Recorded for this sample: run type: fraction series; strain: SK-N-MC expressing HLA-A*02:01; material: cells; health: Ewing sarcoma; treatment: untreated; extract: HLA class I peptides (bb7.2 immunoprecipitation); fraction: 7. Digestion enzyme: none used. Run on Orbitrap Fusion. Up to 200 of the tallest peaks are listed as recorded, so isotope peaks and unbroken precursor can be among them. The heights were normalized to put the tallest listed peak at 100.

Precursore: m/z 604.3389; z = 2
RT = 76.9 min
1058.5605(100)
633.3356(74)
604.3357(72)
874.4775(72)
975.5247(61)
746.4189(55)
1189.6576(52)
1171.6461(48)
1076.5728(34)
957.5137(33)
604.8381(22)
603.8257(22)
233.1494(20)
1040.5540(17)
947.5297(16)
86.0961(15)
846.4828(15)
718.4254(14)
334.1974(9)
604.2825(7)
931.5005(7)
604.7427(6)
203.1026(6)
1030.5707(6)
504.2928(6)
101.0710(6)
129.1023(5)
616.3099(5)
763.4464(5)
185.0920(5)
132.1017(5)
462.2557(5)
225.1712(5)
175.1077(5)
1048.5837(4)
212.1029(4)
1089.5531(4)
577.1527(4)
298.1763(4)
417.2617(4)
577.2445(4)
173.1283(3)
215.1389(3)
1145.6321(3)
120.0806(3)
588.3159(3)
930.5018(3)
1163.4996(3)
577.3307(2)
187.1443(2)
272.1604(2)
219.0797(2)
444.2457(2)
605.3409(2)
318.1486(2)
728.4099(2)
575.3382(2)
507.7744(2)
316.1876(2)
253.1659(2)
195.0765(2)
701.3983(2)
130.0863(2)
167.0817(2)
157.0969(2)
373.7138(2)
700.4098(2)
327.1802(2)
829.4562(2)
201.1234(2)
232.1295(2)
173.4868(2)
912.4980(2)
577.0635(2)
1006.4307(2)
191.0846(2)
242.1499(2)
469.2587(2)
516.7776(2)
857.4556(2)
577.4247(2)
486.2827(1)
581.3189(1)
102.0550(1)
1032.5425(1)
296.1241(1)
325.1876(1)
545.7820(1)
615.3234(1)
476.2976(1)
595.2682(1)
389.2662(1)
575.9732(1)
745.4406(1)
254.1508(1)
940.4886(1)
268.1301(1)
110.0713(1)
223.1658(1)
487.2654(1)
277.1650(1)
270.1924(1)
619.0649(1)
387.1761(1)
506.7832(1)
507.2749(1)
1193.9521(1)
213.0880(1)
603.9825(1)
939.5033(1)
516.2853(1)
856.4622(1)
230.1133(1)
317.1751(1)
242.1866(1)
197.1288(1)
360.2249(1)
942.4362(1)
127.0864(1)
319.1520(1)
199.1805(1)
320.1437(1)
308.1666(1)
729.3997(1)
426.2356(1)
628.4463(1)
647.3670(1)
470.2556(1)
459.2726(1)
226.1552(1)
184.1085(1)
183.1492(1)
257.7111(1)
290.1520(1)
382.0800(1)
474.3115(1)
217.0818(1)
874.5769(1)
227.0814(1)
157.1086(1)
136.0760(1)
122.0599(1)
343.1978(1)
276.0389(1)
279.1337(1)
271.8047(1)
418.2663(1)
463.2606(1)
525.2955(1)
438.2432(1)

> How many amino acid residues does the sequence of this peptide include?
Residues: 10.

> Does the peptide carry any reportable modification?
Modifications to report: none.

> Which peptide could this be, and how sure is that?
RLFSEIQTTL
Probability: 99%

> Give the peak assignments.
132.1017 (y1+); 233.1494 (y2+); 334.1974 (y3+); 462.2557 (y4+); 575.3382 (y5+); 270.1924 (b2+); 417.2617 (b3+); 504.2928 (b4+); 633.3356 (b5+); 317.1751 (b5++); 746.4189 (b6+); 373.7138 (b6++); 874.4775 (b7+); 975.5247 (b8+); 1076.5728 (b9+); 215.1389 (y2-H2O+); 316.1876 (y3-H2O+); 444.2457 (y4-H2O+); 253.1659 (b2-NH3+); 486.2827 (b4-H2O+); 487.2654 (b4-NH3+); 615.3234 (b5-H2O+); 616.3099 (b5-NH3+); 308.1666 (b5-H2O++); 728.4099 (b6-H2O+); 729.3997 (b6-NH3+); 856.4622 (b7-H2O+); 857.4556 (b7-NH3+); 957.5137 (b8-H2O+); 1058.5605 (b9-H2O+); 389.2662 (a3+); 476.2976 (a4+); 605.3409 (a5+); 718.4254 (a6+); 846.4828 (a7+); 947.5297 (a8+); 1048.5837 (a9+); 604.3357 (p++); 175.1077 (int(TT-CO)); 185.0920 (int(TT-H2O)); 203.1026 (int(TT)); 212.1029 (int(QT-H2O)); 217.0818 (int(SE)); 230.1133 (int(QT)); 242.1499 (int(IQ)); 325.1876 (int(IQT-H2O)); 343.1978 (int(IQT)); 86.0961 (immonium L/I); 101.0710 (immonium Q); 102.0550 (immonium E); 120.0806 (immonium F); 418.2663 (b3+ isotope); 463.2606 (y4+ isotope); 604.8381 (p++ isotope)

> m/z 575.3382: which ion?
At m/z 575.3382: y5+, corresponding to the last 5 residues (IQTTL), charge 1+.